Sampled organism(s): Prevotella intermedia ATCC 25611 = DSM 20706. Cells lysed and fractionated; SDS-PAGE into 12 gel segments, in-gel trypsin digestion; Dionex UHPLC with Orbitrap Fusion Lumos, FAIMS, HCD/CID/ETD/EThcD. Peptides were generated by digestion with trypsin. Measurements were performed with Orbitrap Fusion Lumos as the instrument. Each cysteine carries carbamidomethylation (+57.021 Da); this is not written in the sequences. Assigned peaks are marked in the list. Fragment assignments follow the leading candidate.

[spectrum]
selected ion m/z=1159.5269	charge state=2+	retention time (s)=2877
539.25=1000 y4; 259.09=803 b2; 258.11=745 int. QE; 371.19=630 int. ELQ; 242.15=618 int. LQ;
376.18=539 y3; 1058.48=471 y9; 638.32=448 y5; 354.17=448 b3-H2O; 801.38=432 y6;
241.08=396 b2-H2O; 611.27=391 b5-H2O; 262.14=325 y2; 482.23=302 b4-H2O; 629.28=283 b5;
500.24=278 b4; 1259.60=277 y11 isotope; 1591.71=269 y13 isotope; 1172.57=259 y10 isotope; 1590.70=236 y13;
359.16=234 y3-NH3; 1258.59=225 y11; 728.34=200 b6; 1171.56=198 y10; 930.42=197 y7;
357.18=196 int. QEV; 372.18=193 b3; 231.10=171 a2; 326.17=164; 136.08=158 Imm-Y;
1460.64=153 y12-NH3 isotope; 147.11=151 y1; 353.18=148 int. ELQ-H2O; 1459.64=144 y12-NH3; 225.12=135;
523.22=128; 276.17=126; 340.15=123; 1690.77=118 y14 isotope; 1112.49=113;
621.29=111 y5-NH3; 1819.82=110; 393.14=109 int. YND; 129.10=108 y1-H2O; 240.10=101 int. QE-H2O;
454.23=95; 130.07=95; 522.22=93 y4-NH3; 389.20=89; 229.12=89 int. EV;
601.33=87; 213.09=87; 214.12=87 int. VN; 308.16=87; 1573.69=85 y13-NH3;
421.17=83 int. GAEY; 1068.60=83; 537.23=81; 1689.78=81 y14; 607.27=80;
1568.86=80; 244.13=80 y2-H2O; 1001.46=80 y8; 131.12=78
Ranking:
- EELQEVNW[+31.9898]SLGAEYVYNDK (high, 90%)
Chemical formula: C102H148N24O38
Theoretical neutral mass: 2317.0386 Da
Precursor mass error: +0.3 ppm
Intensity explained: 87%